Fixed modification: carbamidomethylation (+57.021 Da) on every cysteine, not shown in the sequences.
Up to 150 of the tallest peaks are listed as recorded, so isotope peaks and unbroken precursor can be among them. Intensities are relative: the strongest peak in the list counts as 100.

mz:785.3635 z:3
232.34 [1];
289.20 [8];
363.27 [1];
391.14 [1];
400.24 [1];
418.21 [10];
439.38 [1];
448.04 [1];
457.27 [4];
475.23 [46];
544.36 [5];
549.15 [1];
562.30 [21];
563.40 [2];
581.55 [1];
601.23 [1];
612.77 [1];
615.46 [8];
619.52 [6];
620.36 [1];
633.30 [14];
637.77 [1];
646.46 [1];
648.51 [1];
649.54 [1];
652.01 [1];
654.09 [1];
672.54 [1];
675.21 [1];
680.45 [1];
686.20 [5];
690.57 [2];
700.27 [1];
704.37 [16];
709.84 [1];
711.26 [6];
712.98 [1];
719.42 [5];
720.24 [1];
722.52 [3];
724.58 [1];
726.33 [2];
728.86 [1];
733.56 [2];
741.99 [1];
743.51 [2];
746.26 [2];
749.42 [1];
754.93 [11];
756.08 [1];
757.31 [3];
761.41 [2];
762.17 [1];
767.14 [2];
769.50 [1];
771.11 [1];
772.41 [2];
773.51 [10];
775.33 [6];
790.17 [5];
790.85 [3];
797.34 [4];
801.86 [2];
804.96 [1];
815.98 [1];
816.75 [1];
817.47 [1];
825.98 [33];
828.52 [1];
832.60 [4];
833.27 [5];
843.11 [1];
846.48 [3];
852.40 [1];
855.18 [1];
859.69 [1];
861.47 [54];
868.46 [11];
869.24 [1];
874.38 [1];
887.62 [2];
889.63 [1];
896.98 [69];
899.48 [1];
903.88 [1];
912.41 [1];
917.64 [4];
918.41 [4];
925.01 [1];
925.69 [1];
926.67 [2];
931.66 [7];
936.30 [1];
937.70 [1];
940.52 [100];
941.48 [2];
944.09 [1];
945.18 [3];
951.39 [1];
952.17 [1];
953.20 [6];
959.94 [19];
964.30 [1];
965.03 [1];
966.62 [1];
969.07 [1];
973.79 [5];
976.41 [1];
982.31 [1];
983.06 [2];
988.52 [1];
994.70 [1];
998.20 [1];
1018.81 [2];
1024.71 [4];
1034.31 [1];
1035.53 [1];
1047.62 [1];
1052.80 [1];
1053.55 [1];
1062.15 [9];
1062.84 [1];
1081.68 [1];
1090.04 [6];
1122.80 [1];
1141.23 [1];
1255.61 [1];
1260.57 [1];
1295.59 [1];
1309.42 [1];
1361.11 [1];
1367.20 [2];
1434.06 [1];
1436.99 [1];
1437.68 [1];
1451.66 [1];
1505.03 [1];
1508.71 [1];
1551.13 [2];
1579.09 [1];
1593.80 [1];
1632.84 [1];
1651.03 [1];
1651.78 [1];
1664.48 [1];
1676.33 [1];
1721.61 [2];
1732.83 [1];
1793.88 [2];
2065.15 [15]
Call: no peptide assigned

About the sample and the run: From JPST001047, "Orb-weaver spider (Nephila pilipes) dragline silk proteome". Species: Nephila pilipes. Sample conditions: material: dragline silk. Protein digestion was performed with trypsin. The measurements were made on LTQ Orbitrap. The fragment scans are low resolution (about ±0.5 m/z).